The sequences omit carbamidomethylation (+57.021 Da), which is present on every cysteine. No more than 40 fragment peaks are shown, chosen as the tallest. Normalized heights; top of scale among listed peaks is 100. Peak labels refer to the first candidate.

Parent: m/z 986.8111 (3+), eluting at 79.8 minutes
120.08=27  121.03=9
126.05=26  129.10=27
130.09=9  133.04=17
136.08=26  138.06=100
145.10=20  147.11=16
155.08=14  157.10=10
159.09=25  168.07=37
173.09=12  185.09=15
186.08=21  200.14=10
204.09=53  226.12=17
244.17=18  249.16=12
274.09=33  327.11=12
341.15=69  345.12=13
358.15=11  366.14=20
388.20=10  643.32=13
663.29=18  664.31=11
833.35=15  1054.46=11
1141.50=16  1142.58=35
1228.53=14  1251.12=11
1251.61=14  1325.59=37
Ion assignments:
m/z 147.11: y1
m/z 1142.58: y21 2+
m/z 1251.12: y23 2+
m/z 185.09: b2
m/z 345.12: b3
m/z 1228.53: b11
m/z 129.10: y1-H2O
m/z 130.09: y1-NH3
m/z 200.14: y2-H2O
m/z 327.11: b3-H2O
m/z 157.10: a2
m/z 133.04: C(cam) immonium
Suggested sequence: (+26)-ASCLGCPVEIDDNSEDLRSPLSVSIAK
Match probability: 30%
Could also be: other (70%)
Neutral mass: 2957.411 Da

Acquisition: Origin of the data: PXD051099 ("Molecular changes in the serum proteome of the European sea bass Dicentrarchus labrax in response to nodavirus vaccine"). This sample is of Dicentrarchus labrax origin. Serum proteins run briefly into SDS-PAGE, excised as a single band, trypsin digested; peptides separated by reverse-phase nanoLC (Vanquish Neo) and analysed label-free on an Orbitrap Exploris 480. Experimental condition: material: blood serum. Protein cleavage by trypsin. Acquisition instrument: Orbitrap Exploris 480.